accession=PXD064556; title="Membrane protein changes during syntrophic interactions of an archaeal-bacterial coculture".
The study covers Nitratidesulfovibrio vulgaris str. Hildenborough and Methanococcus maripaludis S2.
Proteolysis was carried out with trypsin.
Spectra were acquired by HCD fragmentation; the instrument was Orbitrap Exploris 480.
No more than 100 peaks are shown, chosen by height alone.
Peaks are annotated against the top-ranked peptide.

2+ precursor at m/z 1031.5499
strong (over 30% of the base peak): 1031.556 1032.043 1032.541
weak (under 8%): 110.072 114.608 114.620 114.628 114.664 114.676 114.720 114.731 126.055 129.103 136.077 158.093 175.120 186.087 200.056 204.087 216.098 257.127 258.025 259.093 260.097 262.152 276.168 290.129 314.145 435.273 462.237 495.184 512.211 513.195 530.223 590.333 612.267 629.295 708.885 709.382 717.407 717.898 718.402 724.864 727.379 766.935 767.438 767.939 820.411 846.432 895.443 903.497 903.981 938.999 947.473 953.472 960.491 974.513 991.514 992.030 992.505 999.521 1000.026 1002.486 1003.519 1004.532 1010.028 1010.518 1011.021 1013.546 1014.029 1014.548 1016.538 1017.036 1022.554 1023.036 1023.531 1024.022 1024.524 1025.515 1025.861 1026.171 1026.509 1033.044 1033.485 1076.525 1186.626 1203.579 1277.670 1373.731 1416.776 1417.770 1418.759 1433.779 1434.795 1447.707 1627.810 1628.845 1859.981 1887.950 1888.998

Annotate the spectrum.
1023.531 is prec-17^2+ iso1; 1023.036 is prec-17^2+; 175.120 is y1; 1416.776 is y12-17; 766.935 is y13^2+; 767.438 is y13^2+ iso1; 1417.770 is y12-17 iso1; 1022.554 is prec-18^2+; 717.407 is y12^2+; 435.273 is y3; 1433.779 is y12; 530.223 is b6; 629.295 is b7; 767.939 is y13^2+ iso2; 708.885 is y12-17^2+; 512.211 is b6-18; 612.267 is b7-17; 513.195 is b6-17; 136.077 is Y immonium; 186.087 is b2; 216.098 is internal AGS; 709.382 is y12-17^2+ iso1; 903.497 is y16^2+; 1887.950 is b18; 257.127 is b3; 974.513 is y18^2+; 158.093 is a2; 727.379 is y5; 314.145 is b4; 953.472 is y7-17; 938.999 is y17^2+; 1859.981 is y17-17; 1627.810 is b16

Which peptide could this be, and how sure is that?
NAAGSEVPGPVLSRYEFIR, firm

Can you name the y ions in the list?
y1, y3, y5, y12, y13, y16, y17 and y18.

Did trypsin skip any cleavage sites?
n = 1; after R14.